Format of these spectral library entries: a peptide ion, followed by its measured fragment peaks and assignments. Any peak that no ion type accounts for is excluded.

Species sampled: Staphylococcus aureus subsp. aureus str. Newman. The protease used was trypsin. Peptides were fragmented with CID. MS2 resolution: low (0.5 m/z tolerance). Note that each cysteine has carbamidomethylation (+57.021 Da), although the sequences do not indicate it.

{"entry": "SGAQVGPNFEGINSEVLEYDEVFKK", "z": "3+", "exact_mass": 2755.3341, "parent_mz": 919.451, "mz_array": [950.3, 1057.8, 1059.0, 1129.4, 1157.9, 1207.5], "intensity_array": [0.07, 0.21, 0.02, 0.33, 1.00, 0.29], "label": ["y(16)++", "y(8)+", "y(8)+ M+1", "y(19)++", "y(20)++ or b(12)+", "y(21)++"]}
Estimated confidence: almost certain

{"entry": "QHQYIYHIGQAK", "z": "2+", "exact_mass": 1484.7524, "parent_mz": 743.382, "mz_array": [249.2, 403.4, 540.4, 670.5, 679.4, 734.7, 929.6, 1066.6, 1092.7, 1220.8, 1221.6], "intensity_array": [0.01, 0.03, 0.02, 0.03, 0.10, 1.00, 0.03, 0.02, 0.04, 0.05, 0.02], "label": ["b(2)-NH3+", "y(4)+", "b(4)-NH3+", "b(5)+", "y(11)++", "precursor-H2O++", "y(8)+", "b(8)-NH3+", "y(9)+", "y(10)+", "y(10)+ M+1"]}
Estimated confidence: almost certain

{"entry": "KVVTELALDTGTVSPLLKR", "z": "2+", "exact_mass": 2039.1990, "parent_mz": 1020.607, "mz_array": [309.3, 416.4, 557.4, 626.6, 627.5, 642.6, 652.4, 670.5, 713.5, 714.5, 723.5, 741.5, 742.6, 812.7, 813.6, 836.6, 854.6, 855.6, 907.3, 913.6, 914.6, 951.7, 969.6, 970.7, 971.7, 1011.6, 1052.7, 1053.8, 1070.7, 1071.7, 1072.8, 1127.8, 1186.8, 1187.8, 1228.8, 1282.8, 1299.8, 1300.9, 1309.8, 1327.8, 1328.9, 1370.9, 1371.8, 1396.8, 1415.0, 1415.9, 1465.9, 1483.9, 1485.0, 1612.9, 1614.0, 1714.0, 1715.0, 1738.2, 1866.3, 1867.1], "intensity_array": [0.04, 0.03, 0.06, 0.21, 0.03, 0.05, 0.04, 0.14, 0.47, 0.11, 0.04, 0.23, 0.08, 0.15, 0.04, 0.03, 0.30, 0.07, 0.21, 0.14, 0.06, 0.05, 0.65, 0.49, 0.11, 0.17, 0.07, 0.10, 0.16, 1.00, 0.32, 0.07, 0.81, 0.22, 0.04, 0.03, 0.62, 0.24, 0.13, 0.18, 0.08, 0.69, 0.22, 0.04, 0.16, 0.04, 0.04, 0.30, 0.12, 0.08, 0.07, 0.11, 0.06, 0.04, 0.05, 0.07], "label": ["b(3)-H2O+", "y(3)+", "b(5)+", "y(5)+", "y(5)+ M+1", "a(6)+", "b(6)-H2O+", "b(6)+", "y(6)+", "y(6)+ M+1", "b(7)-H2O+", "b(7)+", "b(7)+ M+1", "y(7)+", "y(7)+ M+1", "b(8)-H2O+", "b(8)+", "b(8)+ M+1", "y(17)++", "y(8)+", "y(8)+ M+1", "b(9)-H2O+", "b(9)+", "y(9)+", "y(9)+ M+1", "precursor-H2O++", "b(10)-H2O+", "y(10)-H2O+ or b(10)-NH3+", "b(10)+", "y(10)+", "y(10)+ M+1", "b(11)+", "y(11)+", "y(11)+ M+1", "b(12)+", "y(12)-NH3+", "y(12)+", "y(12)+ M+1", "b(13)-H2O+", "b(13)+", "b(13)+ M+1", "y(13)+", "y(13)+ M+1", "b(14)-H2O+", "b(14)+", "b(14)+ M+1", "y(14)-H2O+", "y(14)+", "y(14)+ M+1", "y(15)+", "y(15)+ M+1", "y(16)+", "y(16)+ M+1", "b(17)+", "b(18)+", "b(18)+ M+1"]}
Estimated confidence: almost certain